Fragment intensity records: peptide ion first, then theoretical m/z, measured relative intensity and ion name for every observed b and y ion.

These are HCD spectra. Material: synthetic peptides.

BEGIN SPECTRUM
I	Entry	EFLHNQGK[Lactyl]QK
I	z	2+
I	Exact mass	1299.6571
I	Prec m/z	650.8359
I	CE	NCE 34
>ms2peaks
* 147.113; 40 = y1
* 275.171; 16 = y2
* 277.118; 44 = b2
* 390.202; 4 = b3
* 456.238; 66 = y7^2
* 475.287; 10 = y3
* 512.780; 30 = y8^2
* 527.261; 11 = b4
* 532.309; 29 = y4
* 586.315; 9 = y9^2
* 641.304; 7 = b5
* 660.367; 20 = y5
* 769.363; 10 = b6
* 774.410; 100 = y6
* 826.384; 12 = b7
* 911.469; 63 = y7
* 1024.553; 25 = y8
* 1026.500; 15 = b8
* 1154.559; 6 = b9
END SPECTRUM

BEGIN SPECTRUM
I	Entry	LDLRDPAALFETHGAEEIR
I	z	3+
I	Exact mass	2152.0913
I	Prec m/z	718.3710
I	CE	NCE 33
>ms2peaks
* 175.119; 89 = y1
* 229.118; 19 = b2
* 288.203; 46 = y2
* 406.206; 41 = y7^2
* 426.732; 12 = b8^2
* 594.786; 11 = y10^2
* 613.330; 14 = b5
* 617.325; 11 = y5
* 674.347; 100 = y6
* 770.891; 12 = y14^2
* 811.406; 56 = y7
* 828.405; 9 = y15^2
* 852.457; 48 = b8
* 912.453; 46 = y8
* 933.455; 9 = b17^2
* 965.541; 46 = b9
* 1041.496; 25 = y9
* 1112.610; 9 = b10
* 1188.564; 22 = y10
* 1241.652; 12 = b11
* 1342.700; 13 = b12
END SPECTRUM

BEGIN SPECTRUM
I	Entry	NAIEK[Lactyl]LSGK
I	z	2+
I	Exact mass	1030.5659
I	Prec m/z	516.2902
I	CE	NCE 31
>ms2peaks
* 147.113; 20 = y1
* 186.087; 82 = b2
* 204.134; 18 = y2
* 291.166; 34 = y3
* 299.171; 31 = b3
* 367.208; 4 = y6^2
* 404.250; 29 = y4
* 414.727; 1 = b7^2
* 423.750; 10 = y7^2
* 428.214; 2 = b4
* 459.269; 2 = y8^2
* 604.366; 35 = y5
* 628.330; 4 = b5
* 733.409; 100 = y6
* 741.414; 1 = b6
* 846.493; 84 = y7
* 885.468; 1 = b8
* 917.530; 10 = y8
END SPECTRUM

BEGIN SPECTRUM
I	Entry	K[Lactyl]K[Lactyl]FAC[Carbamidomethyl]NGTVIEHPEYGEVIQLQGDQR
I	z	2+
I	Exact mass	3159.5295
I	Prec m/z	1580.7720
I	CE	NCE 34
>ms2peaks
* 175.119; 7 = y1
* 303.178; 100 = y2
* 401.239; 25 = b2
* 475.226; 8 = y4
* 548.308; 30 = b3
* 603.284; 12 = y5
* 619.345; 16 = b4
* 716.369; 9 = y6
* 844.427; 16 = y7
* 957.511; 13 = y8
* 1242.644; 12 = y11
* 1405.707; 13 = y12
* 1631.802; 41 = y14
* 1768.861; 10 = y15
END SPECTRUM

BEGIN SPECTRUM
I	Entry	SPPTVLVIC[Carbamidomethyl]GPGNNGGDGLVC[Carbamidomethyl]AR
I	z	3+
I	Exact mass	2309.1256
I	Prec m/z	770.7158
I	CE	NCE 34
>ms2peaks
* 175.119; 64 = y1
* 185.092; 36 = b2
* 246.156; 14 = y2
* 383.193; 11 = b4
* 406.187; 68 = y3
* 482.261; 23 = b5
* 505.255; 71 = y4
* 595.345; 54 = b6
* 618.339; 12 = y5
* 643.799; 11 = y13^2
* 672.310; 13 = y14^2
* 675.361; 100 = y6
* 694.413; 63 = b7
* 790.388; 36 = y7
* 807.497; 17 = b8
* 847.409; 46 = y8
* 904.431; 84 = y9
* 1018.473; 43 = y10
* 1132.516; 20 = y11
* 1189.538; 23 = y12
* 1286.591; 24 = y13
* 1343.612; 24 = y14
END SPECTRUM

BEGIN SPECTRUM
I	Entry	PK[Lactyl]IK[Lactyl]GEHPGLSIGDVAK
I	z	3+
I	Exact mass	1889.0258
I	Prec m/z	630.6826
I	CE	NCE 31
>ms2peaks
* 147.113; 100 = y1
* 159.113; 2 = y3^2
* 218.150; 58 = y2
* 298.176; 80 = b2
* 317.218; 47 = y3
* 334.703; 2 = b5^2
* 411.260; 36 = b3
* 432.245; 7 = y4
* 467.753; 49 = b7^2
* 478.774; 61 = y10^2
* 489.267; 21 = y5
* 516.280; 2 = b8^2
* 544.790; 6 = b9^2
* 547.304; 6 = y11^2
* 601.332; 13 = b10^2
* 602.351; 9 = y6
* 611.376; 14 = b4
* 640.336; 26 = y13^2
* 644.848; 10 = b11^2
* 668.398; 3 = b5
* 689.383; 28 = y7
* 729.901; 3 = b13^2
* 740.394; 20 = y14^2
* 787.415; 63 = b14^2
* 796.936; 30 = y15^2
* 797.440; 62 = b6
* 802.467; 10 = y8
* 836.949; 3 = b15^2
* 859.488; 40 = y9
* 872.467; 10 = b16^2
* 896.994; 18 = y16^2
* 934.499; 41 = b7
* 956.541; 66 = y10
* 1093.600; 3 = y11
* 1201.658; 1 = b10
* 1279.664; 1 = y13
* 1479.780; 2 = y14
END SPECTRUM

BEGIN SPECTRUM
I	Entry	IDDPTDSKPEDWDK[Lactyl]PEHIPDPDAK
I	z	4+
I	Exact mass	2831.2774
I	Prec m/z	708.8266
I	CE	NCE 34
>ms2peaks
* 147.113; 10 = y1
* 218.150; 52 = y2
* 229.118; 25 = b2
* 321.658; 1 = y6^2
* 333.177; 5 = y3
* 344.145; 16 = b3
* 430.230; 100 = y4
* 441.198; 1 = b4
* 446.730; 2 = y8^2
* 511.251; 4 = y9^2
* 542.246; 1 = b5
* 545.257; 2 = y5
* 559.777; 5 = y10^2
* 572.253; 1 = b14^3
* 642.309; 47 = y6
* 654.302; 1 = y16^3
* 657.273; 1 = b6
* 659.836; 7 = y11^2
* 697.001; 1 = y17^3
* 717.349; 2 = y12^2
* 726.011; 1 = y18^3
* 744.305; 1 = b7
* 755.393; 8 = y7
* 764.354; 1 = y19^3
* 798.036; 3 = y20^3
* 801.692; 1 = b20^3
* 810.389; 3 = y13^2
* 830.387; 9 = y21^3
* 867.902; 10 = y14^2
* 868.729; 1 = y22^3
* 872.385; 3 = b22^3
* 872.400; 3 = b8
* 892.452; 6 = y8
* 907.072; 2 = y23^3
* 932.423; 2 = y15^2
* 980.950; 16 = y16^2
* 1039.453; 1 = b17^2
* 1044.997; 2 = y17^2
* 1088.513; 7 = y18^2
* 1118.548; 19 = y10
* 1196.551; 1 = y20^2
* 1202.035; 1 = b20^2
* 1213.522; 1 = b11
* 1245.077; 1 = y21^2
* 1250.561; 1 = b21^2
* 1302.590; 1 = y22^2
* 1318.664; 3 = y11
* 1399.601; 1 = b12
* 1433.691; 2 = y12
* 1514.628; 1 = b13
* 1619.770; 1 = y13
* 1734.797; 1 = y14
* 1863.840; 1 = y15
* 1960.892; 1 = y16
END SPECTRUM

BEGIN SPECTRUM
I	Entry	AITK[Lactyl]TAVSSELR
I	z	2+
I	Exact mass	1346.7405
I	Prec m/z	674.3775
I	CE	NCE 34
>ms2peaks
* 175.119; 18 = y1
* 185.128; 18 = b2
* 286.176; 3 = b3
* 288.203; 16 = y2
* 381.211; 1 = y7^2
* 417.246; 3 = y3
* 486.292; 1 = b4
* 504.278; 7 = y4
* 531.793; 2 = y9^2
* 582.317; 3 = y10^2
* 587.340; 1 = b5
* 591.310; 35 = y5
* 690.378; 31 = y6
* 761.415; 54 = y7
* 862.463; 100 = y8
* 1062.579; 24 = y9
* 1163.627; 42 = y10
END SPECTRUM

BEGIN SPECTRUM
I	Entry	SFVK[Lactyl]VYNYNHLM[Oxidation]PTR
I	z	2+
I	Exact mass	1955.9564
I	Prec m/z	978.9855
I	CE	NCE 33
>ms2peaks
* 175.119; 30 = y1
* 235.108; 100 = b2
* 334.176; 38 = b3
* 373.219; 81 = y3
* 520.255; 21 = y4
* 534.292; 70 = b4
* 633.361; 21 = b5
* 712.343; 8 = y11^2
* 770.398; 20 = y6
* 812.401; 15 = y12^2
* 861.935; 7 = y13^2
* 884.441; 23 = y7
* 910.467; 5 = b7
* 1047.504; 25 = y8
* 1161.547; 33 = y9
* 1324.610; 80 = y10
* 1324.632; 80 = b10
* 1423.679; 46 = y11
* 1437.716; 9 = b11
* 1623.795; 15 = y12
END SPECTRUM

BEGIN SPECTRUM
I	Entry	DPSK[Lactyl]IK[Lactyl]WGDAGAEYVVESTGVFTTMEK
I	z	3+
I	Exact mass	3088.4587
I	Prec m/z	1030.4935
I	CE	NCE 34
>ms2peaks
* 147.113; 23 = y1
* 276.155; 11 = y2
* 407.196; 24 = y3
* 500.235; 29 = b4
* 508.244; 42 = y4
* 609.291; 48 = y5
* 613.319; 48 = b5
* 621.804; 10 = b10^2
* 650.314; 62 = b11^2
* 685.833; 22 = b12^2
* 750.354; 13 = b13^2
* 756.360; 64 = y6
* 813.435; 100 = b6
* 855.428; 21 = y7
* 912.450; 76 = y8
* 999.515; 59 = b7
* 1013.497; 33 = y9
* 1100.529; 72 = y10
* 1171.563; 23 = b9
* 1229.572; 65 = y11
* 1242.600; 20 = b10
* 1299.622; 20 = b11
* 1328.640; 62 = y12
* 1370.659; 22 = b12
* 1427.709; 16 = y13
* 1499.701; 33 = b13
* 1590.772; 12 = y14
* 1662.765; 16 = b14
END SPECTRUM

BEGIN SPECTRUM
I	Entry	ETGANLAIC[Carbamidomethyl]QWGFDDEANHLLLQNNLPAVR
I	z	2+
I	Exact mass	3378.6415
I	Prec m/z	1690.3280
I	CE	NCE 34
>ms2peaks
* 175.119; 34 = y1
* 274.187; 8 = y2
* 442.277; 100 = y4
* 473.199; 11 = b5
* 555.361; 21 = y5
* 586.283; 7 = b6
* 657.320; 26 = b7
* 669.404; 24 = y6
* 783.447; 53 = y7
* 911.506; 61 = y8
* 930.435; 7 = b9
* 1024.590; 74 = y9
* 1137.674; 63 = y10
* 1250.758; 40 = y11
* 1387.817; 20 = y12
* 1397.690; 8 = y24^2
* 1501.860; 16 = y13
* 1572.897; 14 = y14
* 1701.939; 16 = y15
* 1816.966; 17 = y16
END SPECTRUM